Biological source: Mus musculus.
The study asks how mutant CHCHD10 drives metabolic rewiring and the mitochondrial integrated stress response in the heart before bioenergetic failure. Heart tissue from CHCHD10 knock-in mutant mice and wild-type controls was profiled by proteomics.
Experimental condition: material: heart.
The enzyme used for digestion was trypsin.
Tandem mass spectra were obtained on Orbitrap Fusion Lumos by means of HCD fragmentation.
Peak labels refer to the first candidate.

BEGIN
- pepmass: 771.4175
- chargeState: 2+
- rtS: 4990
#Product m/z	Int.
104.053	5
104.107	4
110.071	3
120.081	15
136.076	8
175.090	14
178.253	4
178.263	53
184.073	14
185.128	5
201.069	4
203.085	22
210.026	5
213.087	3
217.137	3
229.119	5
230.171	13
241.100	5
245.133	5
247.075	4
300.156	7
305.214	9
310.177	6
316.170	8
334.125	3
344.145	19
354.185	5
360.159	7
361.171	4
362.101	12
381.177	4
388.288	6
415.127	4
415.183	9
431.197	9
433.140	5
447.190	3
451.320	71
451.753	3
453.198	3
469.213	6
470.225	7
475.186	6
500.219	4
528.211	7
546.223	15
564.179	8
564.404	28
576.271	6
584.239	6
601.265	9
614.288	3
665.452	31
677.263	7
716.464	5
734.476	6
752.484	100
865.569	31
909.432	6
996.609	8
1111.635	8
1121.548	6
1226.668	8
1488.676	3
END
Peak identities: y1 451.320, y2 564.404, y3 665.452, y4 752.484, y5 865.569, y6 996.609, y7 1111.635, y8 1226.668, b2 203.085, b3 316.170, b4 431.197, b5 546.223, b6 677.263, y4-H2O 734.476, b5-H2O 528.211, a2 175.090, int AL 185.128, int MI-CO 217.137, int LD 229.119, int MI 245.133, int DM 247.075, int ALD 300.156, int LDD 344.145, int DMI 360.159, int DDM 362.101, int ALDD 415.183, int DMIS 447.190, int LDDM 475.186, M immonium 104.053, intact tag 305.214
Sequence: MALDDMISTLK[TMTpro], high
Modifications: a TMTpro tag on K11
Calculated monoisotopic mass: 1540.8165 Da
Bonds covered: 9 of 10
Protein's organism: Mus musculus
Precursor neutral mass: 1540.820 Da